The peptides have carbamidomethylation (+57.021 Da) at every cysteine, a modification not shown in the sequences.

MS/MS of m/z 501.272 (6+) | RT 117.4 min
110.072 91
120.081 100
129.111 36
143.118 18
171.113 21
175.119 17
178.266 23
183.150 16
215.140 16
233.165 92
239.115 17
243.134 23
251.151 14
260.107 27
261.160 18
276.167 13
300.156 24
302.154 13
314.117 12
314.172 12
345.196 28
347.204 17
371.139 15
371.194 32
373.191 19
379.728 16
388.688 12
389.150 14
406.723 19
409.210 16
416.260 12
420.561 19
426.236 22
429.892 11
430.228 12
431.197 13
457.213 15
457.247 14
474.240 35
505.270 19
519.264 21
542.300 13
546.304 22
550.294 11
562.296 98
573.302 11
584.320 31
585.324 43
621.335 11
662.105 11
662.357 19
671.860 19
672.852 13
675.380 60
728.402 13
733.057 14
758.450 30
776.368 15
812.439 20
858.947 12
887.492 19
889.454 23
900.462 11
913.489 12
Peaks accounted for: 175.12 -> y1 +R, 276.17 -> y2 +T, 347.20 -> y3 +A, 505.27 -> y5 +SA, 562.30 -> y6 +G, 675.38 -> y7 +L, 812.44 -> y8 +H, 406.72 -> y8++, 913.49 -> y9 +T, 457.25 -> y9++, 542.30 -> y11++ +GL, 621.34 -> y13++ +GT, 671.86 -> y14++ +T, 728.40 -> y15++ +L, 662.36 -> y20+++, 733.06 -> y22+++ +PD, 261.16 -> b2 +FL, 233.17 -> a2, 143.12 -> internal GL-CO, 171.11 -> internal GL, 215.14 -> internal IT, 239.12 -> internal TH, 251.15 -> internal HL, 546.30 -> internal PPITH, 110.07 -> immonium H, 120.08 -> immonium F
Possible sequences:
#1 FLPPITHPDAAHLHLTGTGLTHLGSAATR	99%
Explained intensity: 52%
Bonds covered: 15 of 28
Protein match: GguC protein (gguC, Q2K5F8)
Species: Rhizobium etli
Stretches of unproven order: F1-L2, P3-H7, P8-D9, A10-H14, G17-T18, G19-L20, S25-A26

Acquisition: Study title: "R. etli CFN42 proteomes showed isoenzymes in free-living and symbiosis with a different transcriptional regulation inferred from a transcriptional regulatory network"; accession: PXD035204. The sample was taken from Rhizobium etli CFN 42. Sample conditions: strain: CFN42; material: free-living cells; setting: free-living culture; time: 6 h growth; medium: minimal medium with ammonium chloride and succinate. The protein sample was treated with trypsin for digestion. Which instrument and fragmentation? LTQ and HCD.